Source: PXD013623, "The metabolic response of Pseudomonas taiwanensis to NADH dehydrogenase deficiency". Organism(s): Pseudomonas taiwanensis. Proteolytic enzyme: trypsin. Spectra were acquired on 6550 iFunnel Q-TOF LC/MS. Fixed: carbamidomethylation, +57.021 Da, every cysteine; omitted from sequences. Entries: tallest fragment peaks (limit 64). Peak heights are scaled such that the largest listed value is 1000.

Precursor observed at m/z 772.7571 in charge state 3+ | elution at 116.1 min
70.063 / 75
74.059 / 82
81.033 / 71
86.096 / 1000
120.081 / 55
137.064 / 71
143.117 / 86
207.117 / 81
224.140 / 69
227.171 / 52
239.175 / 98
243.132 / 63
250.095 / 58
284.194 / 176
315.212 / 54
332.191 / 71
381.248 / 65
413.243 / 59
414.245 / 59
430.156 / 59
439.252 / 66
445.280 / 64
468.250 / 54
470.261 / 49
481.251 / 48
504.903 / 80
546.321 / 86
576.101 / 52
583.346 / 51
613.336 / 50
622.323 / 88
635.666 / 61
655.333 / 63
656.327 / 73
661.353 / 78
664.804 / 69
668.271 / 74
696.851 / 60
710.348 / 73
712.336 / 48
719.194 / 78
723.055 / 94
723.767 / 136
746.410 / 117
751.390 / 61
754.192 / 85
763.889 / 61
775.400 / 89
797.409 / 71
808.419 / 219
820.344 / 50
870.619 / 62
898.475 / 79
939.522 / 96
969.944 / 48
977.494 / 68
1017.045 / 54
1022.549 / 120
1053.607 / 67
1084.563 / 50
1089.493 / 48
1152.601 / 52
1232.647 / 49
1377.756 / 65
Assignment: GLIEGGADLLLIETIFDTLNAK
Confidence: tentative, 50%
Also possible: GLIEGGADLILIETIFDTLNAK [tentative, 50%]
Neutral mass: 2315.249 Da
Fragment matches for the leading candidate:
- 74.059: y1 2+
- 332.191: y3
- 445.280: y4
- 546.321: y5
- 661.353: y6
- 808.419: y7
- 1022.549: y9
- 1377.756: y12
- 1017.045: y19 2+
- 284.194: b3
- 413.243: b4
- 470.261: b5
- 939.522: b10
- 143.117: a2
- 243.132: IE internal
- 86.096: L/I immonium
- 120.081: F immonium